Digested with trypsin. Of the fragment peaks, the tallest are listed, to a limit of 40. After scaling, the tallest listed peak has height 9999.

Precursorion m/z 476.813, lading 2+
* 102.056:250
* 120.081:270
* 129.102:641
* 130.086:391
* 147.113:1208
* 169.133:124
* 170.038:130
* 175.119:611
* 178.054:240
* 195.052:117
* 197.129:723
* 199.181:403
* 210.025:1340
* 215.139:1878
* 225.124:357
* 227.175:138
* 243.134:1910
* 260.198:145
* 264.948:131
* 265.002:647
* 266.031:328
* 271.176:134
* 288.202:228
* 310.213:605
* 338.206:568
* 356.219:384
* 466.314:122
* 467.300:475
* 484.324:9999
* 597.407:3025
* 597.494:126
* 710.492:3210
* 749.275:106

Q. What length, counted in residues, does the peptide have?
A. Number of residues: 8.

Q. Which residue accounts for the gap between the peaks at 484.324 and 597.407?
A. Spacing 113.083 -> leucine or isoleucine (L/I), residue mass 113.084.

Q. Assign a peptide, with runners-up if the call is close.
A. ELIIPVLR, probability 99%

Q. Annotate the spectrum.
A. 175.119 is y1 +R, 288.202 is y2 +L, 484.324 is y4 +PV, 597.407 is y5 +I, 710.492 is y6 +I, 243.134 is b2 +EL, 356.219 is b3 +I, 271.176 is y2-NH3, 466.314 is y4-H2O, 467.300 is y4-NH3, 225.124 is b2-H2O, 338.206 is b3-H2O, 102.056 is a1, 215.139 is a2, 169.133 is PV-CO internal, 197.129 is PV internal, 199.181 is LI-CO internal, 227.175 is LI internal, 310.213 is IPV internal

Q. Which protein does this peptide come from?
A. IQGAPrelated protein (ACA1_175620, L8HI44), residues 697 to 704.